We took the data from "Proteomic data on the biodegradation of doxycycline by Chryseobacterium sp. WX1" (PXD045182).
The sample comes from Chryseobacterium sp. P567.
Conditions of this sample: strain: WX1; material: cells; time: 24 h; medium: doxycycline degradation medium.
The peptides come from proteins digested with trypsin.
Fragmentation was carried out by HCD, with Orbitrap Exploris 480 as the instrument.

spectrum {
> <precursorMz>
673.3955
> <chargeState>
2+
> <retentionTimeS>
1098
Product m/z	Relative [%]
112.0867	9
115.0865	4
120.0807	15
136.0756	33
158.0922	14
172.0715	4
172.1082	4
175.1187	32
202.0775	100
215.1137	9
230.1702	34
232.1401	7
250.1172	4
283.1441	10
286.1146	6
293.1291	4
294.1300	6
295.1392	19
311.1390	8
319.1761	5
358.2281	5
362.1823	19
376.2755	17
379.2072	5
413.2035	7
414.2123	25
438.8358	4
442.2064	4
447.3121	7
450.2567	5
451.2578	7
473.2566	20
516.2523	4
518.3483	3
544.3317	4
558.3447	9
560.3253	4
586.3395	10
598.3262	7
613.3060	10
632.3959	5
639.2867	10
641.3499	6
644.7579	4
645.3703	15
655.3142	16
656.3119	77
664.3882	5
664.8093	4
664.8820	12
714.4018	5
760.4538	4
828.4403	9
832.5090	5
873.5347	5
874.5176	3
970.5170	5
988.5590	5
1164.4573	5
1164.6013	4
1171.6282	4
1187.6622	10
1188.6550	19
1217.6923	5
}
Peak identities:
y1	376.2755
y2	447.3121
y3	518.3483
y4	632.3959
y5	760.4538
y6	873.5347
y7	988.5590
b1	358.2281
b2	473.2566
b3	586.3395
b4	714.4018
b5	828.4403
b7	970.5170
a3	558.3447
p-H2O 2+	664.3882
p-NH3 2+	664.8820
tag ion	230.1702
First choice: [TMT6plex]-QDLQNAAK[TMT6plex]
Confidence in the match: 95%
Other candidates: [TMT6plex]-QDIQNAAK[TMT6plex] - 5%
These differ only by I and L, which have the same mass.
Mods: a TMT 6/10/11-plex tag on the N-terminus and a TMT 6/10/11-plex tag on K8; Chemical formula: C52[13C]8H102N14[15N]2O18; Monoisotopic mass: 1344.7767 Da; Error: -0.2 ppm; Matched intensity: 22%; Bonds covered: 7 of 7; Neutral mass: 1344.776 Da